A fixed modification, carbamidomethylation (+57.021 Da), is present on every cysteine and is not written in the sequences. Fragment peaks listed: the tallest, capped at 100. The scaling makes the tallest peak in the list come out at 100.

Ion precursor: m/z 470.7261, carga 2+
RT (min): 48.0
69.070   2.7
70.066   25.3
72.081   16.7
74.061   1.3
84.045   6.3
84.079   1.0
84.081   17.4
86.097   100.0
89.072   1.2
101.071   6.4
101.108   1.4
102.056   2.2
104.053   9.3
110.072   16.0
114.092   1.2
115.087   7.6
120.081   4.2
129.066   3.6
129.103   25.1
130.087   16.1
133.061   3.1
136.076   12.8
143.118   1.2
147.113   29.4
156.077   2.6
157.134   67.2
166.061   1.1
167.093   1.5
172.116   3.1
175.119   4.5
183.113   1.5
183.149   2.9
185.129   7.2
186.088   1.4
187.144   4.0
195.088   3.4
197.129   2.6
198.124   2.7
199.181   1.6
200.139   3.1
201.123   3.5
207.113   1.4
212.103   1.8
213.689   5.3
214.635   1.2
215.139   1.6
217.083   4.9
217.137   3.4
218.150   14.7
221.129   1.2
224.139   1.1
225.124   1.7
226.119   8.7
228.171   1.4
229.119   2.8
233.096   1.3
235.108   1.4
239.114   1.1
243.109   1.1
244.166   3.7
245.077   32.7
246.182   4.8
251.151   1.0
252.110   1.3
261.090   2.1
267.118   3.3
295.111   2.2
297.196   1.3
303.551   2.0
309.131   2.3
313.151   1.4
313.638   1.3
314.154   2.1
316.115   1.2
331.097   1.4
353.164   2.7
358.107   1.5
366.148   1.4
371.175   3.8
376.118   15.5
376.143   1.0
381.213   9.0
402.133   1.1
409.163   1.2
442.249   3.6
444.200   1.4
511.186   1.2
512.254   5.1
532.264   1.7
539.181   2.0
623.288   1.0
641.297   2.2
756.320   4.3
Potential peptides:
1. AIDEMYAK (prob. 99%)
Modifications: none
Theoretical neutral mass: 939.4372 Da
Precursor error: +0.5 ppm
Backbone bonds with an ion: 6 of 7
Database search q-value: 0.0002
Precursor neutral mass: 939.438 Da
Order not shown by the fragments: A1-I2
Identified fragments: 147.113: y1 | 218.150: y2 | 381.213: y3 | 512.254: y4 | 641.297: y5 | 756.320: y6 | 185.129: b2 | 129.103: y1-H2O | 130.087: y1-NH3 | 200.139: y2-H2O | 201.123: y2-NH3 | 623.288: y5-H2O | 157.134: a2 | 207.113: int(YA-CO) | 217.083: int(DE-CO) | 229.119: int(ID) | 233.096: int(EM-CO) | 235.108: int(YA) | 245.077: int(DE) | 261.090: int(EM) | 267.118: int(MY-CO) | 295.111: int(MY) | 358.107: int(DEM-H2O) | 366.148: int(MYA) | 376.118: int(DEM) | 539.181: int(DEMY) | 84.045: E-H2O immonium | 84.081: K-NH3 immonium | 86.097: L/I immonium | 101.108: K immonium | 102.056: E immonium | 104.053: M immonium | 136.076: Y immonium

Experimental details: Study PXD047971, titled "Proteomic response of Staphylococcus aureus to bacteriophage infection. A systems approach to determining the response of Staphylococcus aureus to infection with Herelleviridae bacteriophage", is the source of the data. The sample was taken from Staphylococcus aureus. Recorded for this sample: strain: SA191REV (sequence type 239); material: cells; medium: LB. The digest was prepared with trypsin. What were the spectra measured on? Q Exactive HF.